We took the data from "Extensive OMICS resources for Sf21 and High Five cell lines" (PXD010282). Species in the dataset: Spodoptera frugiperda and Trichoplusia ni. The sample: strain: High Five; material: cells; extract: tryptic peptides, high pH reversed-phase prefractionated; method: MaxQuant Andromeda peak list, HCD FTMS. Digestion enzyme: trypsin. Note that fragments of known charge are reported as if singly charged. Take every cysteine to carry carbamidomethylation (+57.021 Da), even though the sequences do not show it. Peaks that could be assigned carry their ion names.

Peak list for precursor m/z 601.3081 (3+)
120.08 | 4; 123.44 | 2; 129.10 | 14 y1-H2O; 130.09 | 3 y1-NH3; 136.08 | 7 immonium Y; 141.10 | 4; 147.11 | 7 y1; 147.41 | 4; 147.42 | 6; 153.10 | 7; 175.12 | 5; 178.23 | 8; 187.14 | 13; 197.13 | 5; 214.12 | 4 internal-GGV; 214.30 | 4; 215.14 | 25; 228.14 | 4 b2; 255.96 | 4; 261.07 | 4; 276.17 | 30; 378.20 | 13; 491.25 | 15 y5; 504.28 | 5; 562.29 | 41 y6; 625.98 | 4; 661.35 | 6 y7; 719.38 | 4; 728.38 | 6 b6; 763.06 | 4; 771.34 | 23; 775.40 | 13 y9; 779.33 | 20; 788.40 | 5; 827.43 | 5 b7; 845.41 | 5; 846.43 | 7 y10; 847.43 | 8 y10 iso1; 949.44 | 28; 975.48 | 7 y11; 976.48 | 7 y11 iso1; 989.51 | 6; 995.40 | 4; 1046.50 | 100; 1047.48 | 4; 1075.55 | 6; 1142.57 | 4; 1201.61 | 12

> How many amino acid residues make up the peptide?
The peptide has 18 residues.

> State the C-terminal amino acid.
Lysine, written K.

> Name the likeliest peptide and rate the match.
#1 INYSHLVEAGGVATGGEK [99%]

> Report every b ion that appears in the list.
b2, b6 and b7.